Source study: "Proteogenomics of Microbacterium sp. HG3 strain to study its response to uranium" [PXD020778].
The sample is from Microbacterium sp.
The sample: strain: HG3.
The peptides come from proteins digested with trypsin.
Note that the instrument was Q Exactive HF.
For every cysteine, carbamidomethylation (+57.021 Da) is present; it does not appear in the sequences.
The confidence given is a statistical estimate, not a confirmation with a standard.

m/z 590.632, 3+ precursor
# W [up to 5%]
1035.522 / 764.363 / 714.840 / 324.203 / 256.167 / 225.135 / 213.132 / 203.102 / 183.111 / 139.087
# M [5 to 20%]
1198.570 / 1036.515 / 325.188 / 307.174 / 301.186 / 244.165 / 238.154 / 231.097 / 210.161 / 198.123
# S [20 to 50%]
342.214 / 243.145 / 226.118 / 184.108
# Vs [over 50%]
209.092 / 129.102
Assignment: NKVTEYDGRGTFTGPK - 0.90
Molecular formula: C77H120N22O26
Calculated mass: 1768.8744 Da
Bonds covered: 6 of 15
Neutral mass: 1768.874 Da
Assignments:
* 129.102 = y1-H2O
* 213.132 = b4-H2O++
* 225.135 = b2-H2O
* 226.118 = b2-NH3
* 243.145 = b2
* 244.165 = y2
* 301.186 = y3
* 324.203 = b3-H2O
* 325.188 = b3-NH3
* 342.214 = b3
* 714.840 = y13++
* 764.363 = y14++
* 1035.522 = y10
* 1198.570 = y11